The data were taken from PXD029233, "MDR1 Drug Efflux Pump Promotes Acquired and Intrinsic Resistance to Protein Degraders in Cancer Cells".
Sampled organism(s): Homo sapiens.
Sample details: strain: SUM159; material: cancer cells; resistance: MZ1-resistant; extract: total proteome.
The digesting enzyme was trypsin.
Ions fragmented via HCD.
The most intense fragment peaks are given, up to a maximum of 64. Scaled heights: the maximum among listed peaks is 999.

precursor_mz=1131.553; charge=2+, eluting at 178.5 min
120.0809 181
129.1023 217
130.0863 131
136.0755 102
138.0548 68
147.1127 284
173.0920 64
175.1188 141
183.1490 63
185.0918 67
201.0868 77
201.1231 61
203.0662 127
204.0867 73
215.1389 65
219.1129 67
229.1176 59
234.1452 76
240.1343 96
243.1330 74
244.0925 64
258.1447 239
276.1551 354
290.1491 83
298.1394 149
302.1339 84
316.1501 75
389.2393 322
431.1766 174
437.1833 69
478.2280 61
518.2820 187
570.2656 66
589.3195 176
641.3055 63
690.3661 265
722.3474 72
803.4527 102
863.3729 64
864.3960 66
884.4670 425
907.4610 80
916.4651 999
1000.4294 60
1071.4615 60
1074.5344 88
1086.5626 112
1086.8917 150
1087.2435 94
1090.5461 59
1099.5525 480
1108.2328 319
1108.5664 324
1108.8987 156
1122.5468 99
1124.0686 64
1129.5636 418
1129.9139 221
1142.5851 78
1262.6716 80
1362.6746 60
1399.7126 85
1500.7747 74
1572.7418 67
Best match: DSLDPSFTHAM[Oxidation]QLLTAEIEK
Posterior probability: 0.99
Also possible: none found
PTMs: oxidation on M11 | Molecular formula: C98H156N24O35S | Monoisotopic mass: 2261.0886 Da | Backbone bonds with an ion: 13 of 19 | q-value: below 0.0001 | From protein: KH domain-containing, RNA-binding, signal transduction-associated protein 1 (KHDRBS1, Q07666)
Marked peaks: 120.0809: imm(F); 129.1023: y1-18; 130.0863: y1-17; 147.1127: y1; 173.0920: int(TA); 185.0918: int(PS); 201.0868: int(AE); 201.1231: int(SL); 203.0662: b2; 215.1389: int(LT); 229.1176: int(LD); 243.1330: int(EI); 258.1447: y2-18; 276.1551: y2; 298.1394: b3-18; 302.1339: int(TAE); 316.1501: b3; 389.2393: y3; 431.1766: b4; 518.2820: y4; 570.2656: int(PSFTH); 589.3195: y5; 641.3055: int(PSFTHA); 690.3661: y6; 803.4527: y7; 863.3729: b8; 864.3960: b16-17^2; 884.4670: y16-64^2; 907.4610: y16-18^2; 916.4651: y16^2; 1000.4294: b9; 1099.5525: p-64^2; 1122.5468: p-18^2; 1262.6716: y11; 1399.7126: y12; 1500.7747: y13; 1572.7418: b14